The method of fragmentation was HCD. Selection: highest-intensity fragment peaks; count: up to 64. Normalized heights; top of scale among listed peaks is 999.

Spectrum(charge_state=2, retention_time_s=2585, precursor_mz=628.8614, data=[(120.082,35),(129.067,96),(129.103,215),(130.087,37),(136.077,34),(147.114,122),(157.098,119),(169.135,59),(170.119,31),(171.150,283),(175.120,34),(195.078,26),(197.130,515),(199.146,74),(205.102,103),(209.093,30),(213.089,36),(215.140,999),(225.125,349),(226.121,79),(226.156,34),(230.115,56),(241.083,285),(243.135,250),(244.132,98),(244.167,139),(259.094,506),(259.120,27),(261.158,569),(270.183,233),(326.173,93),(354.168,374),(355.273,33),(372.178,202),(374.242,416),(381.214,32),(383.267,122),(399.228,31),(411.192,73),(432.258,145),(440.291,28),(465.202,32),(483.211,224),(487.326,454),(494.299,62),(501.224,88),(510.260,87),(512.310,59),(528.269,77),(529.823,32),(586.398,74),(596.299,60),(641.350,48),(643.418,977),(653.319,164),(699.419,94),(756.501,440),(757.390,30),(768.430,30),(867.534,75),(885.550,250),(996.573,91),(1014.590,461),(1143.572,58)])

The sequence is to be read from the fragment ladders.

Precursor at m/z 628.8614 and 2+, hence neutral mass 1255.708 Da.

y ladder (C-terminus first), start = water + proton (19.018):
y1 147.114: +128.096 = K
y2 261.158: +114.044 = N
y3 374.242: +113.084 = L/I
y4 487.326: +113.084 = L/I
y5 586.398: +99.072 = V
y6 643.418: +57.020 = G
y7 756.501: +113.083 = L/I
y8 885.550: +129.049 = E
y9 1014.590: +129.040 = E
Between the last y ion and the whole peptide (MH+): 242.13 = a gap (could be E + L/I, or K + N, in either order)

b series, read from the N-terminus, starting from a proton (1.007):
b2 243.135: +242.128 = a gap (could be E + L/I, or K + N, in either order)
b3 372.178: +129.043 = E
b4 501.224: +129.046 = E
b? 996.573: +495.349 = a gap of unknown composition
Delta (MH+ - H2O - last b): 242.13 = a gap (could be E + L/I, or K + N, in either order)

These singly charged ions give only part of the sequence: <gap 242.128>EELGVLLNK. I and L are not distinguished.

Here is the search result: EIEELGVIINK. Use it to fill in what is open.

EI accounts for the 242.128 gap (calc. 242.127).
Calculated mass 1255.702 Da; observed 1255.708 Da.

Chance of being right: 99%
Marked peaks: 129.103 (y1-18); 130.087 (y1-17); 147.114 (y1); 157.098 (int(GV)); 215.140 (a2); 225.125 (b2-18); 241.083 (int(EE-18)); 243.135 (b2); 244.132 (y2-17); 259.094 (int(EE)); 261.158 (y2); 270.183 (int(LGV)); 354.168 (b3-18); 372.178 (b3); 374.242 (y3); 383.267 (int(LGVI)); 399.228 (int(ELGV)); 440.291 (int(VIIN)); 483.211 (b4-18); 487.326 (y4); 501.224 (b4); 586.398 (y5); 596.299 (b5-18); 643.418 (y6); 653.319 (b6-18); 756.501 (y7); 867.534 (y8-18); 885.550 (y8); 996.573 (b9); 1014.590 (y9)